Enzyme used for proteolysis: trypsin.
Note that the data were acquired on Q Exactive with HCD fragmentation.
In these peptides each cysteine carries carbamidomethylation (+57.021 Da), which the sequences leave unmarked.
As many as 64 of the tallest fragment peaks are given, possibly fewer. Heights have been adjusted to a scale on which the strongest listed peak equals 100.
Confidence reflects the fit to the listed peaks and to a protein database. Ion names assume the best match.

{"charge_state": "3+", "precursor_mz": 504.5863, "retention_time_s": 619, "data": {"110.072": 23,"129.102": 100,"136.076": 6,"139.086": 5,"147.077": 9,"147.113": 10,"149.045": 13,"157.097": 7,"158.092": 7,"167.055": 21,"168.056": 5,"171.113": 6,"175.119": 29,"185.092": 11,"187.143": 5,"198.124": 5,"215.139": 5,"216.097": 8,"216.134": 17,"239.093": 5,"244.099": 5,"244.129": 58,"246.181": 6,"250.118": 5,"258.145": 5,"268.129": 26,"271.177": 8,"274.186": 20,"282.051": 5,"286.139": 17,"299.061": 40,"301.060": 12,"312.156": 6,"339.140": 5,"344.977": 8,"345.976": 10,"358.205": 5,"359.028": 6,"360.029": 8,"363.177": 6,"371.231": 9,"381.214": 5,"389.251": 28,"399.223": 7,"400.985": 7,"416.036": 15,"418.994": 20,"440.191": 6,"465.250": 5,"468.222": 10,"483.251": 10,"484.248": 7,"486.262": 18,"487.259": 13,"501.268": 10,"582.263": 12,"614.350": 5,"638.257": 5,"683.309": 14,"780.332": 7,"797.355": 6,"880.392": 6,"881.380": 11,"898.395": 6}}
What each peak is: 147.077 = y1 +Q; 244.129 = y2 +P; 468.222 = y4 +SH; 582.263 = y5 +N; 683.309 = y6 +T; 797.355 = y7 +N; 898.395 = y8 +T; 216.134 = b2 +SK; 157.097 = b3(2+) +P; 501.268 = b5 +ST; 614.350 = b6 +I; 358.205 = b7(2+) +T; 363.177 = y3-H2O; 780.332 = y7-NH3; 880.392 = y8-H2O; 881.380 = y8-NH3; 198.124 = b2-H2O; 483.251 = b5-H2O; 268.129 = int. PST-H2O; 286.139 = int. PST; 339.140 = int. NSH; 399.223 = int. PSTI; 440.191 = int. TNSH; 110.072 = imm. H
Putative peptide: SKPSTITNTNSHPQ [confident]
Modified residues: none
Theoretical neutral mass: 1510.7376 Da
Error: -0.3 ppm
Share of listed intensity explained: 36%
Bonds covered: 10 of 13
Order not shown by the fragments: S1-K2, S4-T5, S11-H12